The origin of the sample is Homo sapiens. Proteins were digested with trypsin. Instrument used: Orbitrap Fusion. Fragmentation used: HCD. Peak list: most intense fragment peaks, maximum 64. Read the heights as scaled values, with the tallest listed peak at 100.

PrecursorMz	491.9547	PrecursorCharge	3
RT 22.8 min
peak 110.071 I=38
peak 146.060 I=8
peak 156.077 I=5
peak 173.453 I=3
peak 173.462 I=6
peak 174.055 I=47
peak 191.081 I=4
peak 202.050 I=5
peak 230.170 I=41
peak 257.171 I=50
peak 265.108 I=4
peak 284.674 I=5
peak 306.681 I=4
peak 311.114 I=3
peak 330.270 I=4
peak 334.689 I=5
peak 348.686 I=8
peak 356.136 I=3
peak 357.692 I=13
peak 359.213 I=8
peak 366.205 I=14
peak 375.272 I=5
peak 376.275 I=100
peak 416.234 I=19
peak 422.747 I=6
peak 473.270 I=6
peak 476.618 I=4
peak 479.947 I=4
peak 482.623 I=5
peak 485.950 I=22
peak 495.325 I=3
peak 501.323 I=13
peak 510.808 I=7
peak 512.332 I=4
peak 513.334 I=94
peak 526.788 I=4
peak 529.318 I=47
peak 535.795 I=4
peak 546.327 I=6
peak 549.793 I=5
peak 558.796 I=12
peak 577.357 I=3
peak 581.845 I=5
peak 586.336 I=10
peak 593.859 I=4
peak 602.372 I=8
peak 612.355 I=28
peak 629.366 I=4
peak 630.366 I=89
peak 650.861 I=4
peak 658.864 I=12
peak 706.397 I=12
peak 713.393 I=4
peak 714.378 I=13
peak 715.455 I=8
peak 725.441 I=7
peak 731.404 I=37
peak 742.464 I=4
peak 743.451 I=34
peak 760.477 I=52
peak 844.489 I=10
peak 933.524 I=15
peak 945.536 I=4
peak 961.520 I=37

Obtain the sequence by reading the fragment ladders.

Neutral precursor mass: 1472.842 Da, from m/z 491.9547 at charge 3+.

The y series is read from the C-terminus and starts from water plus a proton (19.018):
y1 376.275: +357.257 = K(+229.16)
y2 513.334: +137.059 = H
y(n) 731.404: +218.070 = a gap that could be A + M(+15.99), or M + S
y(n) 844.489: +113.085 = L/I
y(n) 945.536: +101.047 = T
Delta (MH+ - last y): 528.31 = a gap that could be L/I + W, after taking off the terminal +229.16

b series from the N-terminal end, starting value H+ (1.007):
b1 359.213: +358.206 = E with the terminal +229.16
b2 416.234: +57.021 = G
b3 529.318: +113.084 = L/I
b4 630.366: +101.048 = T
b5 743.451: +113.085 = L/I
b(n) 961.520: +218.069 = a gap that could be A + M(+15.99), or M + S
Spacing between the final b ion and MH+ minus water: 494.32 = a gap that could be H + K(+229.16)

From these steps alone: (+229.16)-EGLTL{218.069}HK(+229.16). Leu and Ile weigh the same, so both are written L.

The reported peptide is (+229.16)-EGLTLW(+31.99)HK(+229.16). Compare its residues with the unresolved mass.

W(+31.99) accounts for the 218.069 gap (calc. 218.069).
Calculated mass 1472.839 Da; observed 1472.842 Da.

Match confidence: 90%
Marked peaks:
m/z 110.071: immonium H
m/z 230.170: tag ion
m/z 257.171: y2²⁺
m/z 356.136: int W(+31.99)H
m/z 357.692: y3-NH3²⁺
m/z 359.213: b1
m/z 366.205: y3²⁺
m/z 376.275: y1
m/z 416.234: b2
m/z 422.747: y4²⁺
m/z 473.270: y5²⁺
m/z 485.950: parent-H2O³⁺
m/z 495.325: y2-H2O
m/z 501.323: a3
m/z 513.334: y2
m/z 529.318: b3
m/z 549.793: b7²⁺
m/z 602.372: a4
m/z 612.355: b4-H2O
m/z 630.366: b4
m/z 713.393: y3-H2O
m/z 714.378: y3-NH3
m/z 715.455: a5
m/z 725.441: b5-H2O
m/z 731.404: y3
m/z 743.451: b5
m/z 844.489: y4
m/z 933.524: a6
m/z 945.536: y5
m/z 961.520: b6